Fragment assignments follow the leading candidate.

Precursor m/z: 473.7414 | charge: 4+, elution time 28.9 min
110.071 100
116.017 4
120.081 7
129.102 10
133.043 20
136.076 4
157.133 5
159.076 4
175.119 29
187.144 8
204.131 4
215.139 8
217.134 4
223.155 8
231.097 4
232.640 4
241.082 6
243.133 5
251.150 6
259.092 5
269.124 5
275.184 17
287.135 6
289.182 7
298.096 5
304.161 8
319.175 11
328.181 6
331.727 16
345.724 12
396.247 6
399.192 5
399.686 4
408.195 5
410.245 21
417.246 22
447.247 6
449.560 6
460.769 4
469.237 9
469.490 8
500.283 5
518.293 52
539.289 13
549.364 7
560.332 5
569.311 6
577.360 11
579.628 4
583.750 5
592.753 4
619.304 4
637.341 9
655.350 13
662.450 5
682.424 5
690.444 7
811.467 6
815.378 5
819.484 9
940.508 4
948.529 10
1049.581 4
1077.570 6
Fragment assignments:
* 110.07 = immonium H
* 518.29 = y4+
* 175.12 = y1+
* 417.25 = y3+
* 410.25 = b7++
* 133.04 = immonium C(cam)
* 539.29 = b9++
* 655.35 = y5+
* 345.72 = b6++
* 319.18 = y5-H2O++
* 577.36 = b5+
* 948.53 = b8+
* 819.48 = b7+
* 469.24 = precursor-H2O++++
* 637.34 = y5-H2O+
* 187.14 = int. TL-CO
* 304.16 = y2+
* 223.16 = a2+
* 215.14 = int. TL
* 469.49 = precursor-H2O++++ isotope
* 690.44 = b6+
* 549.36 = a5+
* 289.18 = b5++
* 328.18 = y5++
* 251.15 = b2+
* 1077.57 = b9+
* 241.08 = int. EE-H2O
* 447.25 = b4-NH3+
* 287.14 = y2-NH3+
* 500.28 = y4-H2O+
* 408.20 = y6++
* 399.19 = y6-H2O++
* 298.10 = int. C[Carbamidomethyl]H
* 259.09 = int. EE
* 560.33 = b5-NH3+
* 815.38 = y6+
* 243.13 = int. LE
* 662.45 = a6+
* 232.64 = b4++
* 204.13 = b3++
* 231.10 = int. EE-CO
* 619.30 = b10++
* 592.75 = y9-H2O++
* 1049.58 = a9+
* 399.69 = y6-NH3++
Top hit: HLRGLLEEEC[Carbamidomethyl]HTLER [confident, 99%]
Formula: C79H130N26O26S
Explained intensity: 81%
Backbone bonds with an ion: 13 of 14
Observed mass: 1890.936 Da

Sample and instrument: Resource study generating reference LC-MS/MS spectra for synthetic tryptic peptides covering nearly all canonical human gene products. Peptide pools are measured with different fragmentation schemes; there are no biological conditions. Conditions of this sample: run type: standard. Fragmentation method: HCD. Source: synthetic peptides.